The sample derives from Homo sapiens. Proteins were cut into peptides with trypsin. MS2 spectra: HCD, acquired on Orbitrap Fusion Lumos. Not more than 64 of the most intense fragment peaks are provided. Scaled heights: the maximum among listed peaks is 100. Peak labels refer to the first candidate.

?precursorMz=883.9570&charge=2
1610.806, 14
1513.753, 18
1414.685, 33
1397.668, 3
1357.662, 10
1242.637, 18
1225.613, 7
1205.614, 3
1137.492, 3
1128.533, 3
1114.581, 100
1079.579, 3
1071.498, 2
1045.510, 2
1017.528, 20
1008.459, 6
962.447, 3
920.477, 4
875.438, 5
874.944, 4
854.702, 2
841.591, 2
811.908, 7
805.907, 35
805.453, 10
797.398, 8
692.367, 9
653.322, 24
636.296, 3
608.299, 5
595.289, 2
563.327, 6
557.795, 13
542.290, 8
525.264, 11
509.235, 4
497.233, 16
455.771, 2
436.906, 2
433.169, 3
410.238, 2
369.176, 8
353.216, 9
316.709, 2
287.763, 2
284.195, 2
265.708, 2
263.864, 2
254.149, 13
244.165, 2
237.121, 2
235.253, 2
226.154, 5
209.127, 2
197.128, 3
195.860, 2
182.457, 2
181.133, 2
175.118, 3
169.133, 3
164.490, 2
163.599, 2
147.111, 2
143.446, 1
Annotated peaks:
175.118  y_1
563.327  y_4
692.367  y_5
805.453  y_6
920.477  y_7
1017.528  y_8
1114.581  y_9
557.795  y_9++
1242.637  y_10
1357.662  y_11
1414.685  y_12
1513.753  y_13
1610.806  y_14
805.907  y_14++
254.149  b_2
353.216  b_3
410.238  b_4
525.264  b_5
653.322  b_6
962.447  b_9
1225.613  y_10-NH3
1397.668  y_12-NH3
797.398  y_14-NH3++
636.296  b_6-NH3
226.154  a_2
874.944  precursor-H2O++
875.438  precursor-NH3++
169.133  int. PV-CO
197.128  int. PV
369.176  int. PVGD
497.233  int. PVGDQ
Possible peptides: {"[Carbamidomethyl]-VPVGDQPPDIEFQIR": 0.80}
Neutral mass: 1765.899 Da